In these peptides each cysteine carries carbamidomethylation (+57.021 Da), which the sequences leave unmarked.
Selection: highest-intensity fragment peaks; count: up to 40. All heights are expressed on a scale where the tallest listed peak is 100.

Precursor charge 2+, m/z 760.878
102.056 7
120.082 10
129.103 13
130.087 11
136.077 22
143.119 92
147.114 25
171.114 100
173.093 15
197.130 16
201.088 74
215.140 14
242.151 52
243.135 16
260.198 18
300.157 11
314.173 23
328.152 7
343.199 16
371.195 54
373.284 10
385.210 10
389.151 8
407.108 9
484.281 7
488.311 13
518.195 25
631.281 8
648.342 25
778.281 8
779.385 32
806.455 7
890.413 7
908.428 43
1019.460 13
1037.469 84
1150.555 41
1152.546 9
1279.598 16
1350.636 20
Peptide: AVAEIEEMCN[+0.9840]ILK
Conf.: confident, 99%
Alternative assignments: nothing close
Chemical formula: C64H109N15O23S2 | Monoisotopic mass: 1519.7262 Da | Matched intensity: 88% | Backbone bonds with an ion: 11 of 12 | Organism: Homo sapiens | Observed mass: 1519.741 Da
Assignments: E immonium at 102.056 | y1-H2O at 129.103 | y1-NH3 at 130.087 | a2 at 143.119 | y1 at 147.114 | b2 at 171.114 | AE-CO internal at 173.093 | AE internal at 201.088 | EI-CO internal at 215.140 | b3 at 242.151 | EI internal at 243.135 | y2 at 260.198 | VAE internal at 300.157 | AEI internal at 314.173 | a4 at 343.199 | b4 at 371.195 | y3 at 373.284 | CN[+0.9840]I internal at 389.151 | MCN[+0.9840] internal at 407.108 | b5 at 484.281 | y4 at 488.311 | y5 at 648.342 | y6 at 779.385 | y7-H2O at 890.413 | y7 at 908.428 | y8-H2O at 1019.460 | y8 at 1037.469 | y9 at 1150.555 | y10 at 1279.598 | y11 at 1350.636

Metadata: Sample organism: Homo sapiens. Conditions of this sample: method: Q Exactive, LC-MS/MS. Peptides were produced with trypsin as the protease. Spectra were acquired by HCD fragmentation.